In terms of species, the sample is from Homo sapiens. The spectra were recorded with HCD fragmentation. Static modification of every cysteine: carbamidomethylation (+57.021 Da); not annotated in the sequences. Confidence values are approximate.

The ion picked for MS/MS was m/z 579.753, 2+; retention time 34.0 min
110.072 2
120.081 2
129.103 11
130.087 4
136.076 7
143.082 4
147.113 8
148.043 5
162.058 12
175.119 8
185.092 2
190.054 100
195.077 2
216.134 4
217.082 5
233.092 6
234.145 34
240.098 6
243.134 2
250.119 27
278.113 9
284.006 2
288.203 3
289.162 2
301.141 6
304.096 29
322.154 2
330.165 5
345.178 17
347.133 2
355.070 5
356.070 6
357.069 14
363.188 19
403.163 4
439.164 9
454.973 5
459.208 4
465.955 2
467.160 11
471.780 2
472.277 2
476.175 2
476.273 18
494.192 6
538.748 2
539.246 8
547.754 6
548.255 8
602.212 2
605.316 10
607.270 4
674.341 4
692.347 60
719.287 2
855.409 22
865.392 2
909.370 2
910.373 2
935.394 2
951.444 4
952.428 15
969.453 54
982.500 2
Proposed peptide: [Acetyl]-M[Oxidation]NYSEIESK
Conf.: 99%
Elemental formula: C48H75N11O20S | Theoretical neutral mass: 1157.4911 Da | Matched intensity: 82% | Bond coverage: 8 of 8
Matched peaks:
- y1-18, 129.103
- y1-17, 130.087
- immonium Y, 136.076
- y1, 147.113
- a1, 162.058
- b1, 190.054
- y2-18, 216.134
- internal SE, 217.082
- y2, 234.145
- b2-64, 240.098
- internal EI, 243.134
- internal NY-28, 250.119
- internal NY, 278.113
- b2, 304.096
- internal SEI, 330.165
- y3-18, 345.178
- y3, 363.188
- b3-64, 403.163
- a3, 439.164
- internal SEIE, 459.208
- b3, 467.160
- y4, 476.273
- internal NYSE, 494.192
- p-64^2+, 547.754
- p-64^2+ M+1, 548.255
- y5, 605.316
- y6-18, 674.341
- y6, 692.347
- y7, 855.409
- y8-18, 951.444
- y8-17, 952.428
- y8, 969.453